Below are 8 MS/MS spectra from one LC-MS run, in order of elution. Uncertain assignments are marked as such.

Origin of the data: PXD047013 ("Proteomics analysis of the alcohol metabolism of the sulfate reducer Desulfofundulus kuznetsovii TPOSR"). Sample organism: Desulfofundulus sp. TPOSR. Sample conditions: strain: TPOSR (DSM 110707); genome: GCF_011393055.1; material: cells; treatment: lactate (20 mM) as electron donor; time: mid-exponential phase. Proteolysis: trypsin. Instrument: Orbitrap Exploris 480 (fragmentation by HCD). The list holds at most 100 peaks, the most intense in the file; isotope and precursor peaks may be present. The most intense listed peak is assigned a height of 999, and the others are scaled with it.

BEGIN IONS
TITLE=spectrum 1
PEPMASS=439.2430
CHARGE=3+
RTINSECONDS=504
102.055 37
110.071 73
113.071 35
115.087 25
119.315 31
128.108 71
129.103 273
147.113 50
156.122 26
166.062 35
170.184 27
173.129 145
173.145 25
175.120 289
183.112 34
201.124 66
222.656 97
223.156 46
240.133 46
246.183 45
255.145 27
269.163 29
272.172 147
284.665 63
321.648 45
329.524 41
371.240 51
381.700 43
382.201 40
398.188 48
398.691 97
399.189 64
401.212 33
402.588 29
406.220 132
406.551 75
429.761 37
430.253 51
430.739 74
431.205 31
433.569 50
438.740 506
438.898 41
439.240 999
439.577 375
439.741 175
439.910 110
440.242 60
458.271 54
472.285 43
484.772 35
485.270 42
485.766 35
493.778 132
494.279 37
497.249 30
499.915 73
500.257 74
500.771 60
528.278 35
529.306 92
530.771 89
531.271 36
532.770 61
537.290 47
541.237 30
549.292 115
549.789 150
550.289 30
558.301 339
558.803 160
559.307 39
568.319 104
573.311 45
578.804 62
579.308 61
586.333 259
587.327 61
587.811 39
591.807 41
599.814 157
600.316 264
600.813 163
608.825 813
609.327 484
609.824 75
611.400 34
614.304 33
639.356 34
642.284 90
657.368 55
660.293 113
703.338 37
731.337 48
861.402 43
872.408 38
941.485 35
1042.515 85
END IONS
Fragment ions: 175.12 y1; 222.66 y3^2; 493.78 y8^2; 329.52 y8^3; 558.30 y9^2; 608.83 y10^2; 406.22 y10^3; 201.12 b2; 872.41 b8; 484.77 y8-H2O^2; 485.27 y8-NH3^2; 549.29 y9-H2O^2; 549.79 y9-NH3^2; 599.81 y10-H2O^2; 600.32 y10-NH3^2; 183.11 b2-H2O; 173.13 a2; 433.57 prec-NH3^3; 439.24 prec^3; 528.28 internal REEL; 102.06 imm(E); 223.16 y3^2 M+1; 406.55 y10^3 M+1; 439.58 prec^3 M+1; 439.91 prec^3 M+2; 440.24 prec^3 M+3; 494.28 y8^2 M+1; 550.29 y9-NH3^2 M+1; 558.80 y9^2 M+1; 559.31 y9^2 M+2; 600.81 y10-NH3^2 M+1; 609.33 y10^2 M+1; 609.82 y10^2 M+2
Peptide matches:
#1 VTEAGREELRR (prob. 80%)

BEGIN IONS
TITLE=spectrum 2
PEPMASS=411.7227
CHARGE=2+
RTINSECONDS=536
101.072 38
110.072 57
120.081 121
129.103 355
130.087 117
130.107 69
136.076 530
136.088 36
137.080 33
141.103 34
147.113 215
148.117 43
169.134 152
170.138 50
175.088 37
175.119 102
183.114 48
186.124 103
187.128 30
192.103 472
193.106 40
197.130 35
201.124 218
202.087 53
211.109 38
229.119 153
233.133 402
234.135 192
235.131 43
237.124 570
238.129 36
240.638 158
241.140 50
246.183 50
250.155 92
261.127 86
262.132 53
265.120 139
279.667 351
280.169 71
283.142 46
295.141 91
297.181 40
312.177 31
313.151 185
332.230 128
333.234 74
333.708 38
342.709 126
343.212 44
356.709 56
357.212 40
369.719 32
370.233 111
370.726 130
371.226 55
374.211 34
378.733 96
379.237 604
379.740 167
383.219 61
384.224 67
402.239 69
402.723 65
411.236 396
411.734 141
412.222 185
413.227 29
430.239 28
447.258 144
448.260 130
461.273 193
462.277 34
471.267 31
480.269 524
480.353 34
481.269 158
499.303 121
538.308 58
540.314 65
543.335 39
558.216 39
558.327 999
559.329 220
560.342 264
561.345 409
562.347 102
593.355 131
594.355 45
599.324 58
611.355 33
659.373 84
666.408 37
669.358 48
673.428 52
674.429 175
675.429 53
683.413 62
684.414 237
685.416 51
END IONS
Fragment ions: 147.11 y1; 246.18 y2; 461.27 y4; 558.33 y5; 279.67 y5^2; 659.37 y6; 265.12 b2; 129.10 y1-H2O; 130.09 y1-NH3; 540.31 y5-H2O; 237.12 a2; 295.14 internal PSQ-H2O; 313.15 internal PSQ; 412.22 internal PSQV; 101.07 imm(Q); 136.08 imm(Y); 130.11 y1-H2O M+1; 137.08 imm(Y) M+1; 148.12 y1 M+1; 238.13 a2 M+1; 280.17 y5^2 M+1; 413.23 internal PSQV M+1; 462.28 y4 M+1; 559.33 y5 M+1
Peptide matches:
#1 YTPSQVK (prob. 75%)

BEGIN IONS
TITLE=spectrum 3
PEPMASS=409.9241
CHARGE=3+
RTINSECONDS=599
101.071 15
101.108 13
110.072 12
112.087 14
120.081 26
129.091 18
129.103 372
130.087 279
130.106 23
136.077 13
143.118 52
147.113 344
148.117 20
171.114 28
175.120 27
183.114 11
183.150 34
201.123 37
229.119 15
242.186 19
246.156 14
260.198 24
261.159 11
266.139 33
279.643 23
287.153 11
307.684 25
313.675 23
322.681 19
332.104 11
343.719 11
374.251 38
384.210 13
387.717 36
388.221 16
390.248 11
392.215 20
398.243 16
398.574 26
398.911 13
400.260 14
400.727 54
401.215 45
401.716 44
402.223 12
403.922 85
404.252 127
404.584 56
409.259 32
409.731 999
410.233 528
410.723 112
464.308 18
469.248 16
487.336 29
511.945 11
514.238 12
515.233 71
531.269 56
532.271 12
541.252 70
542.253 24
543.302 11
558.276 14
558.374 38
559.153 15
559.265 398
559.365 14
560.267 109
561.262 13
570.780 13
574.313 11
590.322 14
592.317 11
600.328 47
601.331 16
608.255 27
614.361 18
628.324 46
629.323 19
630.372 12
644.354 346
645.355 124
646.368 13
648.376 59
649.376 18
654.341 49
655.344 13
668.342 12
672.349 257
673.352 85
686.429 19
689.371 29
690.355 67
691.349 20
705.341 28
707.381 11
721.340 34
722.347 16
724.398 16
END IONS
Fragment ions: 175.12 y1; 246.16 y2; 374.25 y3; 487.34 y4; 558.37 y5; 686.43 y6; 343.72 y6^2; 400.26 y7^2; 464.31 y8^2; 724.40 b7-NH3; 101.07 a1; 403.92 prec-H2O^3; 101.11 imm(K); 112.09 imm(R-NH3)
Peptide matches:
#1 QTAKLQALKAR (prob. 90%)
Monoisotopic mass: 1226.7459 Da

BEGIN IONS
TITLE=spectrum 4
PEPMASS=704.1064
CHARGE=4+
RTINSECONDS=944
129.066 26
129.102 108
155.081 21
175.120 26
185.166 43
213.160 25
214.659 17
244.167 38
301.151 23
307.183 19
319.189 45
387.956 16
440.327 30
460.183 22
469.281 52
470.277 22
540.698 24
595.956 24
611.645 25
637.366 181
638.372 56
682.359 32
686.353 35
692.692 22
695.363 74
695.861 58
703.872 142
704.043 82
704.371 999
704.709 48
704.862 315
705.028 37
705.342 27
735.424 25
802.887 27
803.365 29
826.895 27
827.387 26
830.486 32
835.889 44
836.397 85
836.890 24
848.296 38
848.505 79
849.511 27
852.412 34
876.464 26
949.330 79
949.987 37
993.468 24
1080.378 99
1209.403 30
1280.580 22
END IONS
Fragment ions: -
Peptide matches: none found

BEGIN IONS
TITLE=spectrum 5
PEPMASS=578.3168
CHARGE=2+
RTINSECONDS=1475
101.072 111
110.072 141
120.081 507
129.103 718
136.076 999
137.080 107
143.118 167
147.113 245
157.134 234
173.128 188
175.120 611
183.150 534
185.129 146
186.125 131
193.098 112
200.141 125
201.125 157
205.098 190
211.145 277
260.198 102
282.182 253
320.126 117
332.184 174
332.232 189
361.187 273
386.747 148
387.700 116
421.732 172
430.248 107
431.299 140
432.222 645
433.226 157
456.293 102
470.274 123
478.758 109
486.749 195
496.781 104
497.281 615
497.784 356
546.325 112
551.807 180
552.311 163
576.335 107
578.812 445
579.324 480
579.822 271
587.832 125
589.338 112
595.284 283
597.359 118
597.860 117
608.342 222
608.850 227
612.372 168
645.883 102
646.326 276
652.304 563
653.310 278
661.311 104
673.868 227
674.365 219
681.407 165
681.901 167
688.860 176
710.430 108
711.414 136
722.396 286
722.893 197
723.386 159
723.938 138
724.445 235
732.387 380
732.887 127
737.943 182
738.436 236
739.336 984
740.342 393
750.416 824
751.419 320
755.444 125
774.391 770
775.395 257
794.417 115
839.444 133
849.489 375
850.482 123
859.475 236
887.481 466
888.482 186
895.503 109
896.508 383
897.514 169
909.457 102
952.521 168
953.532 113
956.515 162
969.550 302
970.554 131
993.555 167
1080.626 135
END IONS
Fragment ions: -
Peptide matches: unknown

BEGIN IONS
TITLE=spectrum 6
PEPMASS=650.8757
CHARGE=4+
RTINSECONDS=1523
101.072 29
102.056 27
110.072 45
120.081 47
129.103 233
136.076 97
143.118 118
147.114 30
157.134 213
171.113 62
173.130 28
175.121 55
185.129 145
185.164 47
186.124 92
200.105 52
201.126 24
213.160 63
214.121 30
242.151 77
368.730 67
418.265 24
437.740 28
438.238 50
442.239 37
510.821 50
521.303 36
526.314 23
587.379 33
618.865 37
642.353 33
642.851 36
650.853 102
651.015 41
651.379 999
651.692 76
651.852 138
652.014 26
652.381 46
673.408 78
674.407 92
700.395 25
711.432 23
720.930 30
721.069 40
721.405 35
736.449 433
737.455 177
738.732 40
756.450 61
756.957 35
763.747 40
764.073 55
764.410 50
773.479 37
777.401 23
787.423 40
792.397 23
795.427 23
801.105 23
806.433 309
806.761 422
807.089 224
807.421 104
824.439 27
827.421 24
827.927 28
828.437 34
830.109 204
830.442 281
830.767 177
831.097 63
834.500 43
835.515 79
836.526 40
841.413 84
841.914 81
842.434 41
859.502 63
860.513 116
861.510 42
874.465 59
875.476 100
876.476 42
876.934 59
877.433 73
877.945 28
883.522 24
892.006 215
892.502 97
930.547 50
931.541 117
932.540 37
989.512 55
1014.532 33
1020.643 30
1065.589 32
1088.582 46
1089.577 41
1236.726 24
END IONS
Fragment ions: -
Peptide matches: unknown

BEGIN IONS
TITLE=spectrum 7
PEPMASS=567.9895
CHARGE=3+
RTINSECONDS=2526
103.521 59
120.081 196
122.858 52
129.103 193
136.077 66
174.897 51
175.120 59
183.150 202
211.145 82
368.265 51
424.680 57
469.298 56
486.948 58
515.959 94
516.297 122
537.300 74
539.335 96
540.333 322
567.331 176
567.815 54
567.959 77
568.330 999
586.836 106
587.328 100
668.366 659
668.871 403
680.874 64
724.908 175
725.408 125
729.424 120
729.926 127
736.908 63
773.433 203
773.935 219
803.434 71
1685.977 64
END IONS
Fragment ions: 175.12 y1; 537.30 y8^2; 586.84 y9^2; 668.37 y10^2; 724.91 y11^2; 773.43 y12^2; 515.96 y12^3; 129.10 a2; 136.08 imm(Y); 516.30 y12^3 M+1; 668.87 y10^2 M+1; 725.41 y11^2 M+1; 773.94 y12^2 M+1
Peptide matches:
#1 GVPIYVQLMEQIRR (prob. 90%)
Monoisotopic mass: 1700.9396 Da

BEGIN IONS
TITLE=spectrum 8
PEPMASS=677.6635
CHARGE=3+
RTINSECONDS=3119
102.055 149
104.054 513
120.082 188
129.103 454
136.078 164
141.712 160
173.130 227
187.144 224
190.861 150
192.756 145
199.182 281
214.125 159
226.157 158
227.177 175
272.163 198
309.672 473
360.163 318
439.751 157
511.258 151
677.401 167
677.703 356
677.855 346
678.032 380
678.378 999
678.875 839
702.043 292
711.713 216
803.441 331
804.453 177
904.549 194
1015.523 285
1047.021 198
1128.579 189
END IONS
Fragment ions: -
Peptide matches: none found